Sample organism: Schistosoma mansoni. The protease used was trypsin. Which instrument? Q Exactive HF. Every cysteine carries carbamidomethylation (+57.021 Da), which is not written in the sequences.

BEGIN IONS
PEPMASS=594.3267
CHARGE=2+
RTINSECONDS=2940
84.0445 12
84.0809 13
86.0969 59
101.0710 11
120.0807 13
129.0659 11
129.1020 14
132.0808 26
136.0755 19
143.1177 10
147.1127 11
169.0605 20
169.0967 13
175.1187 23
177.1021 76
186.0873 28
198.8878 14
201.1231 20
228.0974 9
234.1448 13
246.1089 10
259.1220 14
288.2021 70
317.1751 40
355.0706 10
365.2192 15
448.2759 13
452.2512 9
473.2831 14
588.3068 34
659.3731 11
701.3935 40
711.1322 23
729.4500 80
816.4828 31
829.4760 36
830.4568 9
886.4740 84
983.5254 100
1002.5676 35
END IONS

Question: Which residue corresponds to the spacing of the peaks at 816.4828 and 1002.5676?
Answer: The observed gap, 186.0848, agrees with the residue mass of tryptophan (W), 186.0793.

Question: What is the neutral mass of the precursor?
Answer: That works out to 1186.639 Da: (m/z − 1.00728) × 2.

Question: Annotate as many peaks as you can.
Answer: 147.1127 = y1; 234.1448 = y2; 448.2759 = y4; 729.4500 = y7; 816.4828 = y8; 1002.5676 = y9; 186.0873 = b2; 129.1020 = y1-H2O; 169.0605 = b2-NH3; 84.0445 = imm(Q-NH3); 84.0809 = imm(K-NH3); 86.0969 = imm(L/I); 101.0710 = imm(Q)

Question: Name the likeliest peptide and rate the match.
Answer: GQWSPALTISK - 90%

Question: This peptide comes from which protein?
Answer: Ubiquitin conjugating enzyme E2, putative (G4LZZ9), residues 91 to 101 (other genes whose proteins hold it: 3).

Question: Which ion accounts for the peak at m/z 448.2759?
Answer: m/z 448.2759 is due to y4, that is, the last 4 residues (TISK), charge 1+.

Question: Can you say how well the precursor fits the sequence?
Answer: We calculate m/z 594.3246, so the error is +3.6 ppm.